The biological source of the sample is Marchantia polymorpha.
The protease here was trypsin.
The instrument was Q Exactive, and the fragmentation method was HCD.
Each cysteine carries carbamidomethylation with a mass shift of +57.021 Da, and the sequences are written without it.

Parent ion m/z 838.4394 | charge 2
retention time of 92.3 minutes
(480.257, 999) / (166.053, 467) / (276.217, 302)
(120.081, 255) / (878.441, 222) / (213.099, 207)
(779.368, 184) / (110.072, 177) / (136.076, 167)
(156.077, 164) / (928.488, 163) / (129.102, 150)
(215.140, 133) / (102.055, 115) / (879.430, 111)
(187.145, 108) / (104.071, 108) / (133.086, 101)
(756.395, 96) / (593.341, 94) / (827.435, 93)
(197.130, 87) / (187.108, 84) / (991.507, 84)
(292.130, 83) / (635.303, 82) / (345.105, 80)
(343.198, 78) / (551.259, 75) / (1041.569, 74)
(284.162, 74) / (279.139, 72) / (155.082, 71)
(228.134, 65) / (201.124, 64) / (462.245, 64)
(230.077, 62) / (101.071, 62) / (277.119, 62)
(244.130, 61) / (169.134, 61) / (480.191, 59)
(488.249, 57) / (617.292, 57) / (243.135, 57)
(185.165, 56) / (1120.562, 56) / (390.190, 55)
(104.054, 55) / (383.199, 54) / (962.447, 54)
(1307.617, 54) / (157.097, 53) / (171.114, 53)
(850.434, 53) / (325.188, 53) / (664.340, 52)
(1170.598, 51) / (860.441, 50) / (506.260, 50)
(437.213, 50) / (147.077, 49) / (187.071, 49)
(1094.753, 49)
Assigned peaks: 102.055 E immonium, 110.072 H immonium, 120.081 F immonium, 136.076 Y immonium, 155.082 int. PG, 156.077 y1+, 171.114 int. GI, 187.145 a2+, 197.130 b2-H2O+, 213.099 y2+, 215.140 b2+, 228.134 int. GIG, 243.135 int. EI, 277.119 int. FE, 284.162 b3-H2O+, 292.130 int. SGF, 325.188 int. PGIG, 383.199 y4+, 480.257 y5+, 488.249 b5-H2O+, 506.260 b5+, 593.341 y6+, 617.292 b6-H2O+, 635.303 b6+, 756.395 y7+, 827.435 y8+, 928.488 y9+, 1041.569 y10+, 1170.598 y11+
Peptide call: LTSGFEITAYIPGIGH (99%)
PTMs: none
Molecular formula: C78H118N18O23
Calculated monoisotopic mass: 1674.8617 Da
Precursor error: +1.5 ppm
Matched intensity: 54%
Bond coverage: 11 of 15
Species: Marchantia polymorpha
Measured neutral mass: 1674.864 Da
Termini: one end was not made by the enzyme
Order not shown by the fragments: L1-T2, S3-F5, G13-I14